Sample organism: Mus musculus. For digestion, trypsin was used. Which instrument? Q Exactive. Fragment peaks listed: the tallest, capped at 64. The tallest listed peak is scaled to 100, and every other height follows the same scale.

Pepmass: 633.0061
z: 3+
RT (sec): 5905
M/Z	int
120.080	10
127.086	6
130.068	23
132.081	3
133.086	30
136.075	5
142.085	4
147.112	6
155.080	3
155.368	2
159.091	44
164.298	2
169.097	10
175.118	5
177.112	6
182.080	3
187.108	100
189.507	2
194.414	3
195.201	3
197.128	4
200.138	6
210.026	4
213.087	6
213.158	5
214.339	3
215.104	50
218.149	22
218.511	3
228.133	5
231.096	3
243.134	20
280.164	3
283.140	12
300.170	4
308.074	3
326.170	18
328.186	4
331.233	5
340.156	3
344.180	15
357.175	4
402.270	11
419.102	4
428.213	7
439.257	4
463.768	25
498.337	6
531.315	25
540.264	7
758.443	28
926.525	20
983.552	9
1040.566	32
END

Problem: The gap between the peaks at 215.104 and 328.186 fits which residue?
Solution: Gap 113.082: leucine or isoleucine (L/I), residue mass 113.084.

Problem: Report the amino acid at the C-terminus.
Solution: It is lysine (K).

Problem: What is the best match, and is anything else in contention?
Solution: DVLETLWGGPANLEAIAK
Match confidence: 99%
Next best: nothing close

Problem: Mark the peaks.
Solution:
147.112: y1 +K
218.149: y2 +A
331.233: y3 +I
402.270: y4 +A
531.315: y5 +E
758.443: y7 +NL
926.525: y9 +PA
463.768: y9^2+
983.552: y10 +G
1040.566: y11 +G
215.104: b2 +DV
328.186: b3 +L
200.138: y2-H2O
540.264: b5-H2O
187.108: a2
127.086: internal GP-CO
155.080: internal GP
169.097: internal PA
213.087: internal ET-H2O
213.158: internal VL
228.133: internal NL
231.096: internal ET
243.134: internal LE
283.140: internal PAN
300.170: internal LW
326.170: internal LET-H2O
344.180: internal LET
357.175: internal NLE
428.213: internal ANLE
159.091: Imm-W

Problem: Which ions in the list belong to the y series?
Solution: y1, y2, y3, y4, y5, y7, y9, y10 and y11.

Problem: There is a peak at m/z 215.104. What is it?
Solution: Identity of m/z 215.104: b2 - the first 2 residues (DV), charge 1+.

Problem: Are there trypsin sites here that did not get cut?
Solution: Zero.

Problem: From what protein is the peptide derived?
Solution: Ethylmalonyl-CoA decarboxylase (Echdc1, Q9D9V3), residues 299 to 316.